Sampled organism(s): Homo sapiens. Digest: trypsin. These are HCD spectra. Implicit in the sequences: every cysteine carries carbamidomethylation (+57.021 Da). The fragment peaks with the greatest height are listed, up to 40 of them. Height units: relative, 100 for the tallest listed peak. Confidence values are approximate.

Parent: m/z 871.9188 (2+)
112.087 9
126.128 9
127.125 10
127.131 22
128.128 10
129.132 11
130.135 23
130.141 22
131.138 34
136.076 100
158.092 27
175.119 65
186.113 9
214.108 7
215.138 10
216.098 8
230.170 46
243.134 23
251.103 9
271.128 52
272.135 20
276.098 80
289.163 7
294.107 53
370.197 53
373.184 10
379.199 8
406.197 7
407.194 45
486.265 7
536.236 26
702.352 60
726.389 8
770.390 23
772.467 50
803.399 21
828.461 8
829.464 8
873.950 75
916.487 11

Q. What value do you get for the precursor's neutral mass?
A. Neutral mass: 1741.823 Da; formula: (m/z − 1.00728) × 2.

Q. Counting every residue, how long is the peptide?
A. It contains 14 residues.

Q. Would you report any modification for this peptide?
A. Yes. To be listed: carbamylation on the N-terminus.

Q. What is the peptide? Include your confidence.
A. [+43.0058]-SYIEYQLTPTNTNR (almost certain, 99%)

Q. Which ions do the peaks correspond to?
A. 136.076: immonium Y | 276.098: b2-H2O | 175.119: y1 | 702.352: y6 | 294.107: b2 | 407.194: b3 | 158.092: y1-NH3 | 536.236: b4 | 243.134: IE internal | 803.399: y7 | 272.135: y2-NH3 | 916.487: y8 | 215.138: LT internal | 373.184: y3-NH3 | 112.087: immonium R-NH3 | 379.199: a3 | 216.098: TN internal | 406.197: YIE internal | 289.163: y2

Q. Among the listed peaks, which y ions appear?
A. y1, y2, y6, y7 and y8.

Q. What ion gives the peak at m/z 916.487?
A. Ion: y8. m/z: 916.487. Corresponds to the last 8 residues (LTPTNTNR), charge 1+.